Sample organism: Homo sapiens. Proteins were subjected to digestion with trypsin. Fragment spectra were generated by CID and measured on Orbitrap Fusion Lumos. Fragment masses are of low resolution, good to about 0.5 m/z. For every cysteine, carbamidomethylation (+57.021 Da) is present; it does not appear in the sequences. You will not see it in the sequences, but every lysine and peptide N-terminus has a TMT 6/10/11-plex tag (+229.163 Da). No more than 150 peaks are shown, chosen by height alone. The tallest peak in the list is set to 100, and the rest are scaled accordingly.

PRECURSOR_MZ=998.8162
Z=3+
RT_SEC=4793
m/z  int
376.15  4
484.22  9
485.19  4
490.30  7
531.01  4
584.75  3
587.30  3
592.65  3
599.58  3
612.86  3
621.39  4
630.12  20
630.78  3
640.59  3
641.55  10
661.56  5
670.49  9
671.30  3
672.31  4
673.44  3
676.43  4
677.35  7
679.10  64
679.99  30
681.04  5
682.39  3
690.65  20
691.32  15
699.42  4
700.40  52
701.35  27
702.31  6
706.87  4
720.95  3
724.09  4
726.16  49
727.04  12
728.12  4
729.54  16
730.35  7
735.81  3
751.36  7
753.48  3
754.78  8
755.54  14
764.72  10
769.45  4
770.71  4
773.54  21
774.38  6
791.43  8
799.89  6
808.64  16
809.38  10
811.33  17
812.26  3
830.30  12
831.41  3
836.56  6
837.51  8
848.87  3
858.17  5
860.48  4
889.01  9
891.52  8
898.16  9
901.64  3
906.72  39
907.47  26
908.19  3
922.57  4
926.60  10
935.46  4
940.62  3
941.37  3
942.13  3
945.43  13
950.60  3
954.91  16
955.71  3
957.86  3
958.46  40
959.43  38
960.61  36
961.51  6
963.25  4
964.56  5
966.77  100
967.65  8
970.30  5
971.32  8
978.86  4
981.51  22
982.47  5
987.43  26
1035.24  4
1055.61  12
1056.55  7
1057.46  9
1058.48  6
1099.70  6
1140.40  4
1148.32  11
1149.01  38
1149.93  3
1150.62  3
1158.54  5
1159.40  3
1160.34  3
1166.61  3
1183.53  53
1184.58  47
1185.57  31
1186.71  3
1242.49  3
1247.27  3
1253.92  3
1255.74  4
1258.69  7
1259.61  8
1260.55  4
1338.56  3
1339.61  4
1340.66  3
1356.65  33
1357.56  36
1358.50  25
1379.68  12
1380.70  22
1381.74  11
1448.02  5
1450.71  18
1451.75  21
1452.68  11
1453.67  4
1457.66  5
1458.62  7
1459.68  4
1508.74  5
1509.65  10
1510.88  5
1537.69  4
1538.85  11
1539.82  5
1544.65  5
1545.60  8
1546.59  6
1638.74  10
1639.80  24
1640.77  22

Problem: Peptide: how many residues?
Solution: Residues: 24.

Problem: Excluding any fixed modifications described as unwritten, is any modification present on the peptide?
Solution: Modified: yes (phosphorylation on S19).

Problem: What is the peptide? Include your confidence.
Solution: AGDNIPEEQPVASTPTTVS(ph)DGENK
Reliability: very likely, 95%

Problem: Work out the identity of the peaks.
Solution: 376.15 (y1+) | 490.30 (y2+) | 587.30 (b4+) | 630.12 (y10-H3PO4++ or y9++) | 676.43 (y4+) | 679.10 (y10++) | 682.39 (b5-H2O+) | 700.40 (b5+) | 701.35 (b5+ 13C) | 726.16 (b12++) | 729.54 (y11++) | 791.43 (y5+) | 808.64 (y13++) | 860.48 (y6-H3PO4+) | 906.72 (y15++) | 926.60 (b7+) | 958.46 (y6+) | 1055.61 (b8+) | 1056.55 (b8+ 13C) | 1057.46 (y7+) | 1058.48 (y7+ 13C) | 1148.32 (y19++) | 1158.54 (y8+) | 1159.40 (y8+ 13C) | 1183.53 (b9+) | 1184.58 (b9+ 13C) | 1258.69 (y10-H3PO4+) | 1259.61 (y9+) | 1260.55 (y9+ 13C) | 1356.65 (y10+) | 1379.68 (b11+) | 1450.71 (b12+) | 1457.66 (y11+) | 1537.69 (b13+) | 1544.65 (y12+) | 1638.74 (b14+)

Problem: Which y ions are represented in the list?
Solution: y1, y2, y4, y5, y6, y7, y8, y9, y10, y11, y12, y13, y15 and y19.

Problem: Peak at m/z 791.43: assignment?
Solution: m/z 791.43 represents y5+, namely the last 5 residues (DGENK), charge 1+.